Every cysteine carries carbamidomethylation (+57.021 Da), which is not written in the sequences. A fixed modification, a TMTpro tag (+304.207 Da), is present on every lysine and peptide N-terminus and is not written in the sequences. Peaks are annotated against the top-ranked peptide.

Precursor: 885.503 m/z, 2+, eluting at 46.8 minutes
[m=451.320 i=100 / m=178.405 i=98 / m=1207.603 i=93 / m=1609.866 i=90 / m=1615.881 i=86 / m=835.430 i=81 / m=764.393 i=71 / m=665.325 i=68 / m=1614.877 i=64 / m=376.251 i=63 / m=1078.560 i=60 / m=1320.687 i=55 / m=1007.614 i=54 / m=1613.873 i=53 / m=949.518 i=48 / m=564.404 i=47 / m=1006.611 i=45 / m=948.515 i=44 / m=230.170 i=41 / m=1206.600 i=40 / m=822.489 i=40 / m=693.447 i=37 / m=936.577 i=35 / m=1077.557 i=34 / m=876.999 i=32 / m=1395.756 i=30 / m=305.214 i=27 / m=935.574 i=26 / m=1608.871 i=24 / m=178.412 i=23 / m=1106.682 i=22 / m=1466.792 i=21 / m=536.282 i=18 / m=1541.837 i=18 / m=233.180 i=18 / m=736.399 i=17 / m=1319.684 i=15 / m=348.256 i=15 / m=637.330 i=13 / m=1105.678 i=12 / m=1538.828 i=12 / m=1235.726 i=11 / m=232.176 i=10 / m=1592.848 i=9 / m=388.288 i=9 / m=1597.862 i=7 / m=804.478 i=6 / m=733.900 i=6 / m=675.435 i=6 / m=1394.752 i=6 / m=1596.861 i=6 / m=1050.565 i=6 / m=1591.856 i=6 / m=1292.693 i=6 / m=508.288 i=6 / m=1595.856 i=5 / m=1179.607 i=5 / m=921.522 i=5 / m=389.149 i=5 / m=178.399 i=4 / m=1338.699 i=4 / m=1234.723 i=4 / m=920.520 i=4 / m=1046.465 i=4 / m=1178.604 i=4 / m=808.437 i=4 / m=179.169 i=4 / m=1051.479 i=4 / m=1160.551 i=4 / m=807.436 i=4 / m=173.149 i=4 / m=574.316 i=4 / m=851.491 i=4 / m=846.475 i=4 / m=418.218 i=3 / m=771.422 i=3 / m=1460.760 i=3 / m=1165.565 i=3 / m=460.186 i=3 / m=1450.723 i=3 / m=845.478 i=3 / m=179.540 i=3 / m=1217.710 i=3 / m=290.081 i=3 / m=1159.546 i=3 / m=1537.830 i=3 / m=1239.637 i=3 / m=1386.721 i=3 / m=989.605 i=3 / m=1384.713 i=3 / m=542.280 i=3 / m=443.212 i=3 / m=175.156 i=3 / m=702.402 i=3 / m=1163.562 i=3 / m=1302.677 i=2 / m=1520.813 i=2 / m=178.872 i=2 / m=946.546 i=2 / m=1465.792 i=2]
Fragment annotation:
- y1, 451.320
- y2, 564.404
- y3, 693.447
- y4, 822.489
- y5, 935.574
- y6, 1006.611
- y7, 1105.678
- y8, 1234.723
- y9, 1394.752
- b1, 376.251
- b2, 536.282
- b3, 665.325
- b4, 764.393
- b5, 835.430
- b6, 948.515
- b7, 1077.557
- b8, 1206.600
- b9, 1319.684
- y3-H2O, 675.435
- y4-H2O, 804.478
- a1, 348.256
- a2, 508.288
- a3, 637.330
- a4, 736.399
- a5, 807.436
- a6, 920.520
- a8, 1178.604
- int(CE), 290.081
- int(CEV), 389.149
- int(ALEE), 443.212
- int(CEVA), 460.186
- whole tag, 305.214
- b6 13C, 949.518
- y6 13C, 1007.614
- a8 13C, 1179.607
Putative peptide: ACEVALEEIK, 0.99
PTMs: only the fixed ones
Chemical formula: C65[13C]14H134N14[15N]4O24S
Share of listed intensity explained: 48%
Cleavages seen: 9 of 9
Source protein: Brefeldin A-inhibited guanine nucleotide-exchange protein 1 (ARFGEF1, Q9Y6D6)
Location: 36-45
Species: Homo sapiens
Observed mass: 1768.991 Da

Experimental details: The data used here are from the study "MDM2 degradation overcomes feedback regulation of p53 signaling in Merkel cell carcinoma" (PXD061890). The sample was taken from Homo sapiens. For digestion, trypsin was used. Setup: Orbitrap Fusion Lumos, HCD.